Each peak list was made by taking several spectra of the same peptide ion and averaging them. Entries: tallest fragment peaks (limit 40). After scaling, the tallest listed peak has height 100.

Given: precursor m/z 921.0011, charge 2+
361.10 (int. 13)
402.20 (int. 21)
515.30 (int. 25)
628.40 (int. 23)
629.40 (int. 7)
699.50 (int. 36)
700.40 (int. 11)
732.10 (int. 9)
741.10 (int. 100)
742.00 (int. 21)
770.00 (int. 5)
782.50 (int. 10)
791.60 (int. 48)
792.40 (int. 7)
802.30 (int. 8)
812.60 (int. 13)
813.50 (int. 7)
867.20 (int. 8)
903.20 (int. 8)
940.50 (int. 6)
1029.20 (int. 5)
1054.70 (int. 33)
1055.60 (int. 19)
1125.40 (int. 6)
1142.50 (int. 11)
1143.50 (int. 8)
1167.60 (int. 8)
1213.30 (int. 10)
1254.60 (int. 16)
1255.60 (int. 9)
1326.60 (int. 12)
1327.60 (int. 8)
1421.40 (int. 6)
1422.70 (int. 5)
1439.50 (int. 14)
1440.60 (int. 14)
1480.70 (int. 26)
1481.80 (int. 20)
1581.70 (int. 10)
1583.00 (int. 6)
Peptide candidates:
  C[Carbamidomethyl]VTPESINQIALLQVR 99%
Modifications: carbamidomethylation on C1 | Chemical formula: C79H137N23O25S | Bond coverage: 11 of 15 | From protein: PEP-dependent dihydroxyacetone kinase, phosphoryl donor subunit DhaM (dhaM, P37349) | Organism: Escherichia coli
Assignments:
ion	m/z
b3	361.10
y3	402.20
y4	515.30
y5	628.40
y5 13C	629.40
y6	699.50
y6 13C	700.40
y13-18^2	732.10
y13^2	741.10
y14-18^2	782.50
y14^2	791.60
y7	812.60
y7 13C	813.50
y8	940.50
b9	1029.20
y9	1054.70
y9 13C	1055.60
b10-17	1125.40
b10	1142.50
b10 13C	1143.50
y10	1167.60
b11	1213.30
y11	1254.60
y11 13C	1255.60
b12	1326.60
b12 13C	1327.60
b13-17	1422.70
b13	1439.50
b13 13C	1440.60
y13	1480.70
y13 13C	1481.80
y14	1581.70

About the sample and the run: The sample was obtained from Escherichia coli. Fragment ions were generated by CID. Low-resolution MS/MS; allow 0.5 m/z on fragment masses.